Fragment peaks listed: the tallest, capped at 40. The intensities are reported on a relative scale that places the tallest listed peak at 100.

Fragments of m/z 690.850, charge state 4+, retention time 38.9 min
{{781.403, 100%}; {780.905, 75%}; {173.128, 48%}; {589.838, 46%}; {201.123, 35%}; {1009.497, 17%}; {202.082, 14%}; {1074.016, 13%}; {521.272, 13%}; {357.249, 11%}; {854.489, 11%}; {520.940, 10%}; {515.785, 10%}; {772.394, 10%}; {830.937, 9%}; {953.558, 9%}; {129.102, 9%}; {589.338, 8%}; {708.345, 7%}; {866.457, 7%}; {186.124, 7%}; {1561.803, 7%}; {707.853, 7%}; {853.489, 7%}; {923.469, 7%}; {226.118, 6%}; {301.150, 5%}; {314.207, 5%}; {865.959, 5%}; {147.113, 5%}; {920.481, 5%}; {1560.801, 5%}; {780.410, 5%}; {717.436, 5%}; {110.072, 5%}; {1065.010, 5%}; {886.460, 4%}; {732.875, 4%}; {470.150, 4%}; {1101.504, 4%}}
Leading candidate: SLLSNVEGDN[+0.9840]AVPMQHNNRPTQPLK
Assignment confidence: 35%
Other candidates: SLLSNVEGDNAVPMQHN[+0.9840]NRPTQPLK (30%); SLLSNVEGDNAVPMQ[+0.9840]HNNRPTQPLK (15%); SLLSNVEGDNAVPMQHNN[+0.9840]RPTQPLK (5%)
The peaks do not settle the modification site.
Protein match: Carbonic anhydrase 1 (CA1, P00915)
Ions assigned for the leading candidate: y13 2+ isotope at 781.403, y13 2+ at 780.905, a2 at 173.128, b2 at 201.123, y18 2+ at 1009.497, int. SN at 202.082, y19 2+ at 1074.016, y13 3+ isotope at 521.272, y3 at 357.249, y13 3+ at 520.940, y13-NH3 2+ at 772.394, y8 at 953.558, y1-H2O at 129.102, y15 2+ isotope at 866.457, y13 isotope at 1561.803, y16 2+ at 923.469, int. QP at 226.118, int. SNV at 301.150, b3 at 314.207, y15 2+ at 865.959, y1 at 147.113, y13 at 1560.801, imm(H) at 110.072, y19-H2O 2+ at 1065.010, b11 at 1101.504

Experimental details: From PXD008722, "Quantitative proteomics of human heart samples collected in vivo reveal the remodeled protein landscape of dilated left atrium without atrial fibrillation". The material is from Homo sapiens. Protease used: trypsin. Fragmentation by HCD; spectra measured on Q Exactive.